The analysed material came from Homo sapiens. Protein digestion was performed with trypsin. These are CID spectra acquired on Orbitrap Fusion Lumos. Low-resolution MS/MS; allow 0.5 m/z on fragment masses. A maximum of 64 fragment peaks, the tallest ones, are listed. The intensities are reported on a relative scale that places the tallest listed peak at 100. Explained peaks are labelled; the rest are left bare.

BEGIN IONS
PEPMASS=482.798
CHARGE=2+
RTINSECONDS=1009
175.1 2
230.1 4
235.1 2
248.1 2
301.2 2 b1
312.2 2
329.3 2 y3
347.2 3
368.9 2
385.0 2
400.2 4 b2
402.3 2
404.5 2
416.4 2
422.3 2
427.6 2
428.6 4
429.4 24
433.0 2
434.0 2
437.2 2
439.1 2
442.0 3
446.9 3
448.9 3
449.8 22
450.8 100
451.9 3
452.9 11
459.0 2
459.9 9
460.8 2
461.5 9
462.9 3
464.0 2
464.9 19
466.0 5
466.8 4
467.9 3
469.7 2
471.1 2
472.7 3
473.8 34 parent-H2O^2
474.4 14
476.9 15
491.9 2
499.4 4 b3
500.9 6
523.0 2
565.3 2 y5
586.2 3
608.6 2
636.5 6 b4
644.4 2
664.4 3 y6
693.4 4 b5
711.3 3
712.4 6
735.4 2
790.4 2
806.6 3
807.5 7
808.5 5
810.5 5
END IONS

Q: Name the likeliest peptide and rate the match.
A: [+229.1629]-AVVHGPR
ID confidence: 98%

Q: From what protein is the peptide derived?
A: Krueppel-like factor 13 (KLF13, Q9Y2Y9), residues 22 to 28.

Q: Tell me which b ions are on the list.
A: b1, b2, b3, b4 and b5.